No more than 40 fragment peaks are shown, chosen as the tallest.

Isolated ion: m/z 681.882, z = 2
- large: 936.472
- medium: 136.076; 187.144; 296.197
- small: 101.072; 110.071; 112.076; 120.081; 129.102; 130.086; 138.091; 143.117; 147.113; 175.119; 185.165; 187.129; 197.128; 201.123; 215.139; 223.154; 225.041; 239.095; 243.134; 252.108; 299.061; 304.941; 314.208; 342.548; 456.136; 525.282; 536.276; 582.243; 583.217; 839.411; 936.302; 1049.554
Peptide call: LTVIPC[Carbamidomethyl]VNYKR (confidence 99%)
PTMs: carbamidomethylation on C6; Formula: C61H103N17O16S; Calculated mass: 1361.7489 Da; Intensity explained: 72%; Cleavages seen: 5 of 10; Residues the ladder does not order: L1-T2, C6-K10
Annotation: 136.076 [imm(Y)], 175.119 [y1], 187.144 [a2], 197.128 [b2-H2O], 201.123 [internal TV], 215.139 [b2], 296.197 [b3-H2O], 314.208 [b3], 525.282 [y8++], 839.411 [y6], 936.472 [y7], 1049.554 [y8]

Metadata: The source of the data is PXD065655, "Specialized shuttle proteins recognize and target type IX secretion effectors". The specimen is from Flavobacterium johnsoniae. Sample conditions: strain: CJ1827 (streptomycin-resistant derivative of ATCC 17061); material: cell lysate; medium: Casitone Yeast Extract (CYE); extract: anti-GFP co-immunoprecipitation after DSSO cross-linking. Cleavage enzyme: trypsin. Spectrometer: Q Exactive Plus. Multiply charged fragments may be listed at their singly charged m/z, since the data were charge-deconvoluted.